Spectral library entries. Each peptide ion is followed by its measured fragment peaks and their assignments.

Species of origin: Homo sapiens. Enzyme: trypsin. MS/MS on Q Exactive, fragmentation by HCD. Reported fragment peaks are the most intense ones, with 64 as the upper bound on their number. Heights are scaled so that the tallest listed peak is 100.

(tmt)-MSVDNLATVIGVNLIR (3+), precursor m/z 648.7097
'149.116': 2.1
'151.110': 2.3
'158.092': 3.6 (y1-NH3)
'166.439': 2.0
'172.595': 2.4
'173.093': 2.3 (internal-AT)
'173.128': 3.5
'175.119': 18.9 (y1)
'190.831': 2.4
'195.761': 2.9
'197.248': 3.0
'200.439': 2.7
'229.530': 2.5
'230.077': 3.7 (internal-DN)
'230.170': 4.1 (tag ion)
'231.401': 2.5
'232.434': 2.4
'256.288': 3.0
'256.898': 2.5
'271.140': 3.8 (internal-GVN)
'288.202': 4.5 (y2)
'320.799': 2.7
'324.592': 2.6
'327.285': 2.8
'341.217': 4.2 (internal-NLI)
'372.356': 3.1
'384.223': 7.0 (internal-IGVN)
'385.159': 3.4
'388.693': 5.9
'400.859': 3.2
'448.242': 11.7 (b2)
'515.330': 4.9 (y4)
'547.311': 18.5 (b3)
'614.399': 6.2 (y5)
'617.376': 4.1
'624.792': 3.7
'625.360': 13.0
'662.339': 42.7 (b4)
'671.419': 45.9 (y6)
'697.388': 5.4
'732.898': 4.6
'776.381': 100.0 (b5)
'784.505': 61.1 (y7)
'802.460': 15.9
'817.281': 4.4
'861.467': 4.4 (a6)
'883.570': 4.7 (y8)
'889.463': 16.8 (b6)
'905.597': 4.3
'927.954': 4.1
'939.656': 3.7
'960.506': 5.6 (b7)
'984.621': 19.0 (y9)
'1043.544': 13.1 (b8-H2O)
'1547.919': 4.6
'1654.793': 4.8
Match probability: 99%

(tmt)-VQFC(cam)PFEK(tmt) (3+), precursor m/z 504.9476
'120.081': 57.2 (immonium F)
'133.043': 23.0 (immonium C(cam))
'136.076': 2.0
'165.103': 3.7
'167.056': 2.2
'176.160': 2.3
'214.272': 1.8
'215.155': 2.4
'217.134': 13.6 (internal-PF-CO)
'229.154': 2.4
'229.166': 2.0
'230.171': 44.4 (tag ion)
'231.113': 2.7
'245.129': 2.5 (internal-PF)
'248.181': 4.7
'254.666': 1.9
'263.192': 3.2
'271.679': 4.1
'273.242': 1.9
'293.446': 2.1
'294.198': 2.3
'295.156': 2.2
'301.245': 8.7 (a1)
'306.979': 1.8
'307.309': 1.9
'315.992': 2.6
'329.239': 32.5 (b1)
'339.968': 2.1
'346.265': 5.3
'361.211': 4.6
'376.276': 44.1 (y1)
'378.089': 1.8
'402.372': 2.7
'418.996': 22.9
'429.303': 5.0 (a2)
'432.475': 2.2
'456.296': 9.7
'457.298': 100.0 (b2)
'459.313': 12.3
'477.324': 4.8
'479.246': 2.2
'487.311': 8.7 (y2-H2O)
'508.280': 13.7
'542.351': 13.5
'564.340': 3.4
'576.372': 15.4 (a3)
'587.335': 2.7 (b3-NH3)
'604.367': 23.9 (b3)
'621.363': 3.5
'649.939': 3.0
'652.388': 24.0 (y3)
'661.884': 2.3
'673.389': 9.4
'680.403': 3.7
'690.050': 2.9
'690.388': 11.9
'700.611': 3.0
'708.395': 12.4
'736.403': 12.8 (a4)
'749.440': 24.2 (y4)
'764.396': 11.4 (b4)
'814.455': 2.7
'819.334': 3.4
'1500.860': 3.7
Match probability: 99%

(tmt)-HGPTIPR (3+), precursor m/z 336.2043
'120.081': 8.9
'136.076': 10.3
'140.082': 4.3
'155.081': 3.8 (internal-GP)
'158.092': 10.6 (y1-NH3)
'170.113': 3.6
'170.121': 100.0
'171.112': 3.5 (internal-PT-CO)
'173.149': 11.0
'174.055': 3.5
'175.119': 69.3 (y1)
'176.159': 8.5
'177.974': 3.5
'181.097': 7.4 (internal-PT-H2O)
'184.118': 74.7 (b1²⁺)
'186.153': 3.3
'187.144': 7.6
'188.159': 4.7
'197.128': 4.1
'198.631': 11.4
'199.108': 3.7 (internal-PT)
'207.088': 4.0
'212.139': 3.3
'212.629': 3.9 (b2²⁺)
'222.150': 14.3
'223.063': 3.5
'229.155': 8.8
'230.170': 91.7 (tag ion)
'231.155': 4.1
'235.082': 7.9
'238.118': 3.5
'247.157': 3.7
'248.181': 50.7
'250.157': 3.8
'254.161': 3.6 (y2-H2O)
'255.145': 45.6 (y2-NH3)
'272.171': 68.9 (y2)
'279.681': 95.4
'289.207': 7.3
'301.059': 4.5
'302.673': 16.0 (b4-H2O²⁺)
'302.911': 13.6
'306.700': 9.5
'312.178': 4.5 (y6-NH3²⁺)
'317.202': 3.3
'331.217': 4.3
'339.235': 16.9 (a1)
'367.228': 30.4 (b1)
'376.275': 4.3
'377.238': 7.9
'380.654': 3.3
'385.255': 21.7 (y3)
'401.271': 3.7
'424.251': 53.7 (b2)
'426.266': 33.1
'442.276': 8.1
'486.303': 57.1 (y4)
'496.287': 9.0
'513.313': 4.7
'514.311': 8.9
'516.323': 4.5
'517.320': 10.5
'583.355': 13.5 (y5)
'604.341': 3.9 (b4-H2O)
Match probability: 99%

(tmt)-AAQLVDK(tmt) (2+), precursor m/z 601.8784
'120.081': 2.9
'136.076': 5.0
'173.149': 5.2
'175.119': 3.8
'175.156': 1.6
'176.160': 4.7
'186.153': 5.4
'188.159': 7.2
'200.103': 4.3 (internal-AQ)
'229.167': 1.4
'230.170': 100.0 (tag ion)
'248.181': 20.3
'263.191': 7.7
'273.212': 20.2 (a1)
'301.207': 35.6 (b1)
'313.187': 1.4 (internal-AQL)
'313.244': 2.6
'331.218': 2.7
'344.250': 8.4 (a2)
'359.213': 1.3
'359.248': 1.3 (y1-NH3)
'365.238': 1.1
'366.177': 2.7
'372.244': 30.7 (b2)
'375.272': 1.2
'376.250': 1.3
'376.276': 74.5 (y1)
'376.301': 1.6
'389.272': 5.3
'416.235': 1.6
'447.312': 4.2
'472.309': 10.1 (a3)
'473.329': 1.2
'491.303': 23.7 (y2)
'500.303': 47.1 (b3)
'529.318': 4.2
'585.393': 7.6 (a4)
'590.371': 18.4 (y3)
'593.368': 5.4 (precursor-NH3²⁺)
'613.387': 33.8 (b4)
'642.403': 1.5
'643.405': 3.6
'684.465': 1.7 (a5)
'703.454': 17.5 (y4)
'712.456': 15.8 (b5)
'737.906': 1.5
'745.426': 1.1
'813.504': 2.4 (y5-H2O)
'814.491': 6.2 (y5-NH3)
'822.458': 2.9
'823.461': 3.7
'824.955': 1.4
'827.483': 30.0 (b6)
'831.516': 9.3 (y5)
'845.493': 7.7
'902.551': 13.9 (y6)
'973.590': 7.3
'1027.604': 3.4
'1028.602': 5.0
'1030.617': 1.6
'1031.603': 2.6
'1044.629': 13.6
'1045.623': 34.5
'1048.634': 24.4
Match probability: 99%